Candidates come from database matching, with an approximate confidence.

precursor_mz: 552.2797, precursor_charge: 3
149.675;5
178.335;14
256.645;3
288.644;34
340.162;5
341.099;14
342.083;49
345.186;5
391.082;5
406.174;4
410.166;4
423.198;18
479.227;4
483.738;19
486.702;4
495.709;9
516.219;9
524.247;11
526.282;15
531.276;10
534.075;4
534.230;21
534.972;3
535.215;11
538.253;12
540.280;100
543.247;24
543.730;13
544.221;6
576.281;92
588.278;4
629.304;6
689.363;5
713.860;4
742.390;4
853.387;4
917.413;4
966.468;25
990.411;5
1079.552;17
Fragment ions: {"y4": 479.227, "y5 +P": 576.281, "y5^2": 288.644, "y6 +I": 689.363, "y6^2": 345.186, "y12^2": 713.860, "b7": 853.387, "b8 +I": 966.468, "b8^2": 483.738, "b9 +I": 1079.552, "b9^2": 540.280, "y5-CH4SO^2": 256.645, "b9-H2O^2": 531.276}
Ranking:
- LDWDHSVIIPGM[Oxidation]QK	highly likely
Molecular formula: C74H115N19O22S
Error: -0.7 ppm
Share of listed intensity explained: 53%
Backbone bonds with an ion: 5 of 13
Residues whose order the peaks leave open: L1-D2, W3-V7, G11-K14

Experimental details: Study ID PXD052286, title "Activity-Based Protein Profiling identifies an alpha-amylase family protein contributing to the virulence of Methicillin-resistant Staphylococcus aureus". Material from Staphylococcus aureus was analysed. The sample: strain: USA300 JE2; material: cells; medium: tryptic soy agar with 100 mM MgCl2; time: 24 h growth; extract: streptavidin enrichment of probe-labelled proteins. Proteolysis was carried out with trypsin. Spectra were acquired by CID fragmentation; the instrument was LTQ Orbitrap.